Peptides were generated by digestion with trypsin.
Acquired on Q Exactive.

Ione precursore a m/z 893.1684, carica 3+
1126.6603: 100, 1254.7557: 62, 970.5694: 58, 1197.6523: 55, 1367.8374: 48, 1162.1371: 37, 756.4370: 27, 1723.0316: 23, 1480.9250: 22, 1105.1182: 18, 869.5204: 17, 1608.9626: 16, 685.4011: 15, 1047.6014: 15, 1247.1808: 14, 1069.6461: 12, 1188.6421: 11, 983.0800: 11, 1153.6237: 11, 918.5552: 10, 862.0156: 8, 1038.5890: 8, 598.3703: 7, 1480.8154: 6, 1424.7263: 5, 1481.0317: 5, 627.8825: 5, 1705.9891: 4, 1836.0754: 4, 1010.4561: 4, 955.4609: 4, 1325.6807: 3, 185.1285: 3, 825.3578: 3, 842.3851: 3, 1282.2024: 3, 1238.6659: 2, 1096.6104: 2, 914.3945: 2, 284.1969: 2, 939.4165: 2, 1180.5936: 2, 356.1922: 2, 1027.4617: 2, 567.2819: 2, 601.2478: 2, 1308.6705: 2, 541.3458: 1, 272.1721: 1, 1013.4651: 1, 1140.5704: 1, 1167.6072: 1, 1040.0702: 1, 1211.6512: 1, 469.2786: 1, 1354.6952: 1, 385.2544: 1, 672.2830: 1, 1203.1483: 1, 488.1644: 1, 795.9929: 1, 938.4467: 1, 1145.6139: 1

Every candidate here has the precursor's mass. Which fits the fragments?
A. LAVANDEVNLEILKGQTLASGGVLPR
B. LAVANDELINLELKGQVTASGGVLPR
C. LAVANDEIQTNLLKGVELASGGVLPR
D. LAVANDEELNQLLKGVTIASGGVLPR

D, which is LAVANDEELNQLLKGVTIASGGVLPR. Counting the matched b and y ions gives 17 for A, 15 for B, 16 for C and 27 for D.

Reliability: 0.99
Marked peaks:
272.1721	y(2)
385.2544	y(3)
541.3458	y(5)
598.3703	y(6)
685.4011	y(7)
756.4370	y(8)
869.5204	y(9)
970.5694	y(10)
1069.6461	y(11)
1126.6603	y(12)
1254.7557	y(13)
627.8825	y(13)++
1367.8374	y(14)
1480.9250	y(15)
1723.0316	y(17)
862.0156	y(17)++
918.5552	y(18)++
983.0800	y(19)++
1047.6014	y(20)++
1105.1182	y(21)++
1162.1371	y(22)++
1197.6523	y(23)++
1247.1808	y(24)++
185.1285	b(2)
284.1969	b(3)
469.2786	b(5)
842.3851	b(8)
795.9929	y(16)-H2O++
1705.9891	y(17)-NH3
1038.5890	y(20)-H2O++
1096.6104	y(21)-NH3++
1153.6237	y(22)-NH3++
1188.6421	y(23)-H2O++
1238.6659	y(24)-NH3++
567.2819	b(6)-NH3
825.3578	b(8)-NH3
938.4467	b(9)-NH3
356.1922	int LNQ
488.1644	int NDEE